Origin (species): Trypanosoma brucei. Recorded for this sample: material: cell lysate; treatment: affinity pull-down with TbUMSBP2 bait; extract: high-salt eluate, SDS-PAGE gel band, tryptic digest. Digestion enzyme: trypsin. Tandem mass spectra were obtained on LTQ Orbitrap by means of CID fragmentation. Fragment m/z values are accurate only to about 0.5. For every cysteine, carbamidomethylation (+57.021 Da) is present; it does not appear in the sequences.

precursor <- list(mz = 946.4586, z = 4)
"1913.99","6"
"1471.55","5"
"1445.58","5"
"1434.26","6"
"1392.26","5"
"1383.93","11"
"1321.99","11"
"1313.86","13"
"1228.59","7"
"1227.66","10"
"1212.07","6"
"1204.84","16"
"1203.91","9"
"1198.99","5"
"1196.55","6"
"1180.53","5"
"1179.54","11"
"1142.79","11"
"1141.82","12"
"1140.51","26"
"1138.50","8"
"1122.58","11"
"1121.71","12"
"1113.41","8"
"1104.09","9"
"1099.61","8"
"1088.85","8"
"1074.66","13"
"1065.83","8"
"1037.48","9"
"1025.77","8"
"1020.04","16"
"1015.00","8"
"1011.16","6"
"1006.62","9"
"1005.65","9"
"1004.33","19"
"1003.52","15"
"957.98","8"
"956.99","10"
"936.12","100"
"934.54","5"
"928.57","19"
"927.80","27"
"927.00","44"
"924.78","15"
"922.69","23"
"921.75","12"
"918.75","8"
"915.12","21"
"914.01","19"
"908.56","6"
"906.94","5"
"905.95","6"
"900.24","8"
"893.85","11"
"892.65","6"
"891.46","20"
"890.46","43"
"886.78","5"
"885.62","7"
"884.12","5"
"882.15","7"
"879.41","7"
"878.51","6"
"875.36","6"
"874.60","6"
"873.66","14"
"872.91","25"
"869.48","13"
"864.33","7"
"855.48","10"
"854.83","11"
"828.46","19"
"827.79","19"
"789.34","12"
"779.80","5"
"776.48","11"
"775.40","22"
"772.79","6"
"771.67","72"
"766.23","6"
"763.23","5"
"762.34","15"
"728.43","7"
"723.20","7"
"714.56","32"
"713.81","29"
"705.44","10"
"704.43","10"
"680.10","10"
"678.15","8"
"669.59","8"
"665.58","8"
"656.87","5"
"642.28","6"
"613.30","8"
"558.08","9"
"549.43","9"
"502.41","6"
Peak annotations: 704.43 y6+; 775.40 y7+; 890.46 y8+; 1003.52 y9+; 1140.51 y10+; 1227.66 y11+; 872.91 y16++; 908.56 y17++; 956.99 y18++; 1121.71 y21++; 1179.54 y22++; 1006.62 b10+; 771.67 b15++; 936.12 b18++; 1020.04 b20++; 1104.09 b22++; 1321.99 b26++; 1005.65 y19-H2O++; 927.00 b18-H2O++; 1011.16 b20-H2O++; 776.48 y7+ M+1; 891.46 y8+ M+1; 1228.59 y11+ M+1
ID: GSITSVQAVYVPADDITDPAPATTFSHLDATTVLDR + a calcium ion in place of two protons (+37.947 Da) (site open)
Match probability: 0.90
Source protein: ATP synthase subunit beta, mitochondrial (Tb427.03.1380, Q9GPE9)
Protein positions: 328-363
Protein's organism: Trypanosoma brucei